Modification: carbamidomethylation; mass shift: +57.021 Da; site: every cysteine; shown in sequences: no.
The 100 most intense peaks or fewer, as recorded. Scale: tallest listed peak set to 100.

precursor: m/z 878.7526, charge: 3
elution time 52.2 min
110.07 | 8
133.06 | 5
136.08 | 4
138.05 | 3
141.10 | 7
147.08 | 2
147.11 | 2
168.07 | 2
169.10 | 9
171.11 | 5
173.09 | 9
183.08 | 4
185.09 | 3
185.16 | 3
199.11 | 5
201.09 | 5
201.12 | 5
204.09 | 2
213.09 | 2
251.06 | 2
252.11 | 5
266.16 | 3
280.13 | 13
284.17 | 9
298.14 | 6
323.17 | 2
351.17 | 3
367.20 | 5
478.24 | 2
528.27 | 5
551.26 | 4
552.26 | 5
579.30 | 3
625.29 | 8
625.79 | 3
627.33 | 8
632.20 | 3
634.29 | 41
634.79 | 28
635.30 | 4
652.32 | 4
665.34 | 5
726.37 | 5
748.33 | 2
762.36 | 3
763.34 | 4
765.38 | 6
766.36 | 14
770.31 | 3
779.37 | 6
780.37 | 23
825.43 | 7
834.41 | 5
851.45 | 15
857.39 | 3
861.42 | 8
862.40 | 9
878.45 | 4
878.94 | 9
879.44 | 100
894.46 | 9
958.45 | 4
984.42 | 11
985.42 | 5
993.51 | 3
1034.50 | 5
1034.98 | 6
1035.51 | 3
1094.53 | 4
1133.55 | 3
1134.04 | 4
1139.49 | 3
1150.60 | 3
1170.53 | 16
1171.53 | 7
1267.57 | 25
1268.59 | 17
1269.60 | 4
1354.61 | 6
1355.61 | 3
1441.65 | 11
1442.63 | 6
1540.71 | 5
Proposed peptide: EAPAPTPTSLEVSSPPDTTEEVDHK (0.99)
PTMs: none; Formula: C112H176N28O45; Calculated monoisotopic mass: 2633.2344 Da; Mass error: +0.6 ppm; Share of listed intensity explained: 45%; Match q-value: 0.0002; Protein: Na(+)/H(+) exchange regulatory cofactor NHE-RF3 (PDZK1, Q5T2W1); Protein positions: 351-375; Species: Homo sapiens
Peak labels: {"147.11": "y1", "284.17": "y2", "857.39": "y7", "958.45": "y8", "1170.53": "y10", "1267.57": "y11", "634.29": "y11^2", "1354.61": "y12", "1441.65": "y13", "1540.71": "y14", "1034.50": "y19^2", "1133.55": "y21^2", "201.09": "b2", "298.14": "b3", "765.38": "b8", "1094.53": "b11", "266.16": "y2-18", "625.29": "y11-18^2", "762.36": "y14-17^2", "183.08": "b2-18", "280.13": "b3-18", "351.17": "b4-18", "834.41": "b9-18", "173.09": "a2", "141.10": "internal AP-28", "169.10": "internal AP", "171.11": "internal PT-28", "185.09": "internal SP", "199.11": "internal PT", "201.12": "internal SL", "213.09": "internal PD", "367.20": "internal PAPT", "528.27": "internal PTSLE", "110.07": "Imm-H", "634.79": "y11^2+i", "1171.53": "y10+i", "1355.61": "y12+i"}

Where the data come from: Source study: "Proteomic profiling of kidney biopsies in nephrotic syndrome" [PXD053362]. Source organism: Homo sapiens. Sample details: material: laser-microdissected kidney biopsy tissue (FFPE); clinical group: idiopathic nephrotic syndrome. Cleavage enzyme: trypsin. The spectra come from Orbitrap Exploris 480, and fragmentation was by HCD.